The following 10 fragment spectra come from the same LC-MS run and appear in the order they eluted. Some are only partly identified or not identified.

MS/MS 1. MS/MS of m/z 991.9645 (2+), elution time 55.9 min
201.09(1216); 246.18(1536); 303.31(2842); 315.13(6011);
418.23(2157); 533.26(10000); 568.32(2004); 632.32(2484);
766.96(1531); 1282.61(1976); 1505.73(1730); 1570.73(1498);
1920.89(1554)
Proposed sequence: AENVGETTM[Oxidation]STTLVN[Deamidated]GDVK
Confidence in the match: 0.90
Residues the ladder does not order: A1-E2, V4-T7, T8-L13, G16-D17, V18-K19
Annotated peaks:
201.09(1216) b2; 246.18(1536) y2; 303.31(2842) n/a; 315.13(6011) b3;
418.23(2157) y4; 533.26(10000) y5; 568.32(2004) n/a; 632.32(2484) y6;
766.96(1531) n/a; 1282.61(1976) y12; 1505.73(1730) y15-64; 1570.73(1498) n/a;
1920.89(1554) n/a

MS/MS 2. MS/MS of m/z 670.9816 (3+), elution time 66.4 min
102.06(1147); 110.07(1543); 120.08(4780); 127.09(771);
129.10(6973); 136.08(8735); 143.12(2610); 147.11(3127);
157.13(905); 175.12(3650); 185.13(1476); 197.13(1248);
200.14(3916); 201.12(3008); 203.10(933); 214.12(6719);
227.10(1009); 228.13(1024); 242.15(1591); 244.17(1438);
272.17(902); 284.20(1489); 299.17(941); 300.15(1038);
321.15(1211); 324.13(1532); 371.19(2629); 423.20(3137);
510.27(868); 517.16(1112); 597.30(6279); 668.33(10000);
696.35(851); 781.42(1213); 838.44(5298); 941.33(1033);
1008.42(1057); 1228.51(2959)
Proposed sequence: GEHVPETEEYGIASTAYR via the M+2 peak
Confidence in the match: 0.99
Residues the ladder does not order: G1-H3, P5-E9, T15-Y17
Annotated peaks:
102.06(1147) immonium E; 110.07(1543) immonium H; 120.08(4780) n/a; 127.09(771) n/a;
129.10(6973) n/a; 136.08(8735) immonium Y; 143.12(2610) n/a; 147.11(3127) n/a;
157.13(905) int. IA-28; 175.12(3650) y1; 185.13(1476) int. IA; 197.13(1248) int. VP;
200.14(3916) n/a; 201.12(3008) n/a; 203.10(933) n/a; 214.12(6719) n/a;
227.10(1009) int. PE; 228.13(1024) n/a; 242.15(1591) int. GIA; 244.17(1438) n/a;
272.17(902) n/a; 284.20(1489) n/a; 299.17(941) n/a; 300.15(1038) n/a;
321.15(1211) y2-17; 324.13(1532) b3; 371.19(2629) n/a; 423.20(3137) b4;
510.27(868) y4; 517.16(1112) n/a; 597.30(6279) y5; 668.33(10000) y6;
696.35(851) n/a; 781.42(1213) y7; 838.44(5298) y8; 941.33(1033) n/a;
1008.42(1057) b9; 1228.51(2959) b11

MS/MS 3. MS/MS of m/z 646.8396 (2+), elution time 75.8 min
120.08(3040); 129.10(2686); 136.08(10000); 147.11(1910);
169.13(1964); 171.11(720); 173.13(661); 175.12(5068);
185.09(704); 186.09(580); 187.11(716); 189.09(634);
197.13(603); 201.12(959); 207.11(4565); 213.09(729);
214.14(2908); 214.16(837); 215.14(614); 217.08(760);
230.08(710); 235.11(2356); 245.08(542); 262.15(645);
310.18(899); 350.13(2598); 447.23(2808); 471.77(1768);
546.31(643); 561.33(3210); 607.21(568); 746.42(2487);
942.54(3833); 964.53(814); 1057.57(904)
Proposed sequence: YADPVSLVHYK via the M+1 peak
Confidence in the match: 0.99
Residues the ladder does not order: Y1-A2, P4-V5, S6-L7
Annotated peaks:
120.08(3040) n/a; 129.10(2686) y1-18; 136.08(10000) immonium Y; 147.11(1910) y1;
169.13(1964) int. PV-28; 171.11(720) n/a; 173.13(661) int. SL-28; 175.12(5068) n/a;
185.09(704) int. DP-28; 186.09(580) n/a; 187.11(716) int. VS; 189.09(634) n/a;
197.13(603) int. PV; 201.12(959) int. SL; 207.11(4565) a2; 213.09(729) int. DP;
214.14(2908) n/a; 214.16(837) n/a; 215.14(614) n/a; 217.08(760) n/a;
230.08(710) n/a; 235.11(2356) b2; 245.08(542) n/a; 262.15(645) n/a;
310.18(899) y2; 350.13(2598) b3; 447.23(2808) y3; 471.77(1768) y8^2+;
546.31(643) y4; 561.33(3210) n/a; 607.21(568) n/a; 746.42(2487) y6;
942.54(3833) y8; 964.53(814) n/a; 1057.57(904) y9

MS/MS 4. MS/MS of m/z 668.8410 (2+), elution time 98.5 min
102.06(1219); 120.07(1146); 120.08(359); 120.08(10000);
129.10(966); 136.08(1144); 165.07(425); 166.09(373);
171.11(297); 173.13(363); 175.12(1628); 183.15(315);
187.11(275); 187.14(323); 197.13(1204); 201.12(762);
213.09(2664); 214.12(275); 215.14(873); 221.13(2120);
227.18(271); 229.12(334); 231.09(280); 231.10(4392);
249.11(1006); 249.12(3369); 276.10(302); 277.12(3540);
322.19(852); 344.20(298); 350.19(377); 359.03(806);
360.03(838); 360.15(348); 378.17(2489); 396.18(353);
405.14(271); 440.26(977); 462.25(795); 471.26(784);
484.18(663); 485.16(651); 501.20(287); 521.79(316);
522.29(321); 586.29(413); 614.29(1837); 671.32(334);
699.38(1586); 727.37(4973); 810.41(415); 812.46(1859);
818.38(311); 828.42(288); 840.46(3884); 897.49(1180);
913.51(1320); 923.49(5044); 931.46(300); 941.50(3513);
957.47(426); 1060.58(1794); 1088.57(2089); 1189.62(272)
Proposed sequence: NDRDLILTFET
Confidence in the match: 0.99
Protein match: Matrilin-3 (MATN3, A0A2B4SV97)
Residues the ladder does not order: N1-D4
Annotated peaks:
102.06(1219) y1-18; 120.07(1146) y1; 120.08(359) n/a; 120.08(10000) immonium F;
129.10(966) n/a; 136.08(1144) n/a; 165.07(425) n/a; 166.09(373) n/a;
171.11(297) n/a; 173.13(363) n/a; 175.12(1628) n/a; 183.15(315) n/a;
187.11(275) n/a; 187.14(323) int. LT-28; 197.13(1204) int. LT-18; 201.12(762) int. DL-28;
213.09(2664) n/a; 214.12(275) n/a; 215.14(873) int. LT; 221.13(2120) int. TF-28;
227.18(271) int. LI; 229.12(334) int. DL; 231.09(280) n/a; 231.10(4392) y2-18;
249.11(1006) y2; 249.12(3369) int. TF; 276.10(302) n/a; 277.12(3540) int. FE;
322.19(852) n/a; 344.20(298) n/a; 350.19(377) n/a; 359.03(806) n/a;
360.03(838) n/a; 360.15(348) n/a; 378.17(2489) y3-18; 396.18(353) y3;
405.14(271) n/a; 440.26(977) n/a; 462.25(795) b8-18^2+; 471.26(784) b8^2+;
484.18(663) b4-17; 485.16(651) n/a; 501.20(287) b4; 521.79(316) n/a;
522.29(321) n/a; 586.29(413) a5; 614.29(1837) b5; 671.32(334) n/a;
699.38(1586) a6; 727.37(4973) b6; 810.41(415) n/a; 812.46(1859) a7;
818.38(311) n/a; 828.42(288) n/a; 840.46(3884) b7; 897.49(1180) n/a;
913.51(1320) a8; 923.49(5044) b8-18; 931.46(300) n/a; 941.50(3513) b8;
957.47(426) n/a; 1060.58(1794) a9; 1088.57(2089) b9; 1189.62(272) n/a

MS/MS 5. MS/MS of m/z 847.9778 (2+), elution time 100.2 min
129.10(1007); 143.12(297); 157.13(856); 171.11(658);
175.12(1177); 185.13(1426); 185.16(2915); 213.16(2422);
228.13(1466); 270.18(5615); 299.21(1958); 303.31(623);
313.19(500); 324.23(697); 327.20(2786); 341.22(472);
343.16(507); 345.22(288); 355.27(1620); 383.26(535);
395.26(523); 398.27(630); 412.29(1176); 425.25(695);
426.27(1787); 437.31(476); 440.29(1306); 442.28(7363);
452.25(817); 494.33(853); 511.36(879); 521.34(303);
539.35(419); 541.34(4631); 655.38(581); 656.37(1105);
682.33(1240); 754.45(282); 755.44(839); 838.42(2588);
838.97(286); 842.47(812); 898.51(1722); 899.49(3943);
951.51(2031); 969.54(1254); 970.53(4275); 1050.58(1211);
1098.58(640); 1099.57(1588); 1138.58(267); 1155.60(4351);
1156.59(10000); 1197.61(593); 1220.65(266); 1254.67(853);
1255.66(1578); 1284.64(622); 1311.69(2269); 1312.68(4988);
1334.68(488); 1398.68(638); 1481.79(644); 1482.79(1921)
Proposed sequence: unidentified

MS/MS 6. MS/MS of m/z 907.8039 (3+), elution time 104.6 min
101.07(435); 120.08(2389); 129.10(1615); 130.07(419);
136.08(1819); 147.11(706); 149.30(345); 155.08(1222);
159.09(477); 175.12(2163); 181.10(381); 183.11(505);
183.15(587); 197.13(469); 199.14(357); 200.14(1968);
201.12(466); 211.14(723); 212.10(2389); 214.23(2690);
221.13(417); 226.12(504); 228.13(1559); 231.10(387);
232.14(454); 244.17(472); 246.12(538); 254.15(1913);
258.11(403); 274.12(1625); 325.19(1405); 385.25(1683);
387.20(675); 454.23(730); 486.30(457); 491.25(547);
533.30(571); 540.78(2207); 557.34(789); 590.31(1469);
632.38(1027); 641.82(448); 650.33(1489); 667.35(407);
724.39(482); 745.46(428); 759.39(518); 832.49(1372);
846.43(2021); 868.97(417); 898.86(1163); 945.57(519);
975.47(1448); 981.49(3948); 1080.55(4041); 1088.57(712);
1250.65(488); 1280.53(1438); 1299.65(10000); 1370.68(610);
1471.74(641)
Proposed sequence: no peptide assigned

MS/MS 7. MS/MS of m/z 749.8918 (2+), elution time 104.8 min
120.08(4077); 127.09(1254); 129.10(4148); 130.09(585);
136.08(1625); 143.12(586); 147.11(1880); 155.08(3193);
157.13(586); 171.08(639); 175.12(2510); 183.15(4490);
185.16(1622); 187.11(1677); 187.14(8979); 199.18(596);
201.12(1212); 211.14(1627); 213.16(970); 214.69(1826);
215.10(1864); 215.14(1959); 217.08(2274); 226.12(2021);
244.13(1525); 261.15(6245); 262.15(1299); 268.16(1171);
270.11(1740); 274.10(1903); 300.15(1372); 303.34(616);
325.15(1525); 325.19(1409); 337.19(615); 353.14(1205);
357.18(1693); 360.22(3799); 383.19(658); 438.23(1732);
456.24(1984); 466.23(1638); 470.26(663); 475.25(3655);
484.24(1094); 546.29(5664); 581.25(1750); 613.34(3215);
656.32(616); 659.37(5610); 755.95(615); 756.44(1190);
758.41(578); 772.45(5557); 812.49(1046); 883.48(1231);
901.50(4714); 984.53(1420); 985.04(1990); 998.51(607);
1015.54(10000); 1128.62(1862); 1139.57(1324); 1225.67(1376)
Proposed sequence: unassigned

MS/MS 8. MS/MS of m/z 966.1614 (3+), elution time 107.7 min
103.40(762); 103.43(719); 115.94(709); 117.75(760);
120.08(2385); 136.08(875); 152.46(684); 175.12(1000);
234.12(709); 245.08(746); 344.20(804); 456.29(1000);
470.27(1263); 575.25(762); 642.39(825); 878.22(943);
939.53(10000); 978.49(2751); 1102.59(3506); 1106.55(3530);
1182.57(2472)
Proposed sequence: DEVAEAHLIQPTFITEYPAEVSPLAR
Confidence in the match: 0.90
Residues the ladder does not order: D1-E2, V3-I9, P11-E16, P18-E20, V21-S22, P23-A25
Annotated peaks:
103.40(762) n/a; 103.43(719) n/a; 115.94(709) n/a; 117.75(760) n/a;
120.08(2385) immonium F; 136.08(875) immonium Y; 152.46(684) n/a; 175.12(1000) y1;
234.12(709) n/a; 245.08(746) b2; 344.20(804) n/a; 456.29(1000) y4;
470.27(1263) y9^2+; 575.25(762) n/a; 642.39(825) y6; 878.22(943) n/a;
939.53(10000) y9; 978.49(2751) b9; 1102.59(3506) y10; 1106.55(3530) b10;
1182.57(2472) n/a

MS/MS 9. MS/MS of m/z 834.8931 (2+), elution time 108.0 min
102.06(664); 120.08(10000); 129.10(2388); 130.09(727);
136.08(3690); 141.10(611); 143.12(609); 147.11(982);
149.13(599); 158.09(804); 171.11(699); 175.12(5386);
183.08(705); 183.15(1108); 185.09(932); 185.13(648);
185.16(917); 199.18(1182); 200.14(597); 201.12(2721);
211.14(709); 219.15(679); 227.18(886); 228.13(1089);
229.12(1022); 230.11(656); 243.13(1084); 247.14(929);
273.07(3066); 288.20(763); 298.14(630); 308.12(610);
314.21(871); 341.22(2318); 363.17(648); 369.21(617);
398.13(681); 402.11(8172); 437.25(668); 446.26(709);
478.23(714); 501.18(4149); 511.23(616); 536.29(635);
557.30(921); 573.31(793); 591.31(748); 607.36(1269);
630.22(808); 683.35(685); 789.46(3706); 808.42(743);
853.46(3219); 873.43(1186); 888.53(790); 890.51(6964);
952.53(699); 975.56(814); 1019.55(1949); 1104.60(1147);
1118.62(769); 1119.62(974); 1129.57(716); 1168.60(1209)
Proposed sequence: [Formyl]-DEEVESVGLFTLM[Oxidation]R
Confidence in the match: 0.90
Protein match: Alpha collagen-like protein (M1SUN7)
Residues the ladder does not order: D1-E2, G8-L9, T11-M13
Annotated peaks:
102.06(664) immonium E; 120.08(10000) immonium F; 129.10(2388) n/a; 130.09(727) n/a;
136.08(3690) n/a; 141.10(611) n/a; 143.12(609) n/a; 147.11(982) n/a;
149.13(599) n/a; 158.09(804) y1-17; 171.11(699) n/a; 175.12(5386) y1;
183.08(705) n/a; 183.15(1108) n/a; 185.09(932) n/a; 185.13(648) n/a;
185.16(917) n/a; 199.18(1182) n/a; 200.14(597) n/a; 201.12(2721) n/a;
211.14(709) n/a; 219.15(679) n/a; 227.18(886) n/a; 228.13(1089) n/a;
229.12(1022) n/a; 230.11(656) n/a; 243.13(1084) n/a; 247.14(929) n/a;
273.07(3066) b2; 288.20(763) n/a; 298.14(630) n/a; 308.12(610) n/a;
314.21(871) n/a; 341.22(2318) n/a; 363.17(648) n/a; 369.21(617) n/a;
398.13(681) n/a; 402.11(8172) b3; 437.25(668) n/a; 446.26(709) n/a;
478.23(714) n/a; 501.18(4149) b4; 511.23(616) n/a; 536.29(635) y4;
557.30(921) n/a; 573.31(793) n/a; 591.31(748) n/a; 607.36(1269) n/a;
630.22(808) b5; 683.35(685) y5; 789.46(3706) y7-64; 808.42(743) n/a;
853.46(3219) y7; 873.43(1186) n/a; 888.53(790) y8-64; 890.51(6964) n/a;
952.53(699) y8; 975.56(814) y9-64; 1019.55(1949) n/a; 1104.60(1147) y10-64;
1118.62(769) n/a; 1119.62(974) n/a; 1129.57(716) n/a; 1168.60(1209) y10

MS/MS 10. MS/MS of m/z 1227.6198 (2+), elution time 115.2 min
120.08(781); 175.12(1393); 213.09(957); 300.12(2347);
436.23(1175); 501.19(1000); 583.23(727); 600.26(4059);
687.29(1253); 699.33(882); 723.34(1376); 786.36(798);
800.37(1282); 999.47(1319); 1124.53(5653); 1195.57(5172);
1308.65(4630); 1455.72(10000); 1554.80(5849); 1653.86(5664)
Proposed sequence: ISPN[Deamidated]SSNVVVFLASNSLGTEFNR via the M+1 peak
Confidence in the match: 0.55
Alternatives: ISPNSSN[Deamidated]VVVFLASNSLGTEFNR via the M+1 peak [0.30]
Protein match: Protocadherin Fat 4 (FAT4, A0A2B4T2G2)
Annotated peaks (first sequence):
120.08(781) immonium F; 175.12(1393) y1; 213.09(957) int. PN[Deamidated]; 300.12(2347) int. SPN[Deamidated];
436.23(1175) y3; 501.19(1000) int. PN[Deamidated]SSN; 583.23(727) n/a; 600.26(4059) int. PN[Deamidated]SSNV;
687.29(1253) n/a; 699.33(882) n/a; 723.34(1376) y6; 786.36(798) n/a;
800.37(1282) b8; 999.47(1319) n/a; 1124.53(5653) y10; 1195.57(5172) y11;
1308.65(4630) y12; 1455.72(10000) y13; 1554.80(5849) y14; 1653.86(5664) y15

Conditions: The enzyme used for digestion was trypsin. Note that the instrument was Q Exactive HF.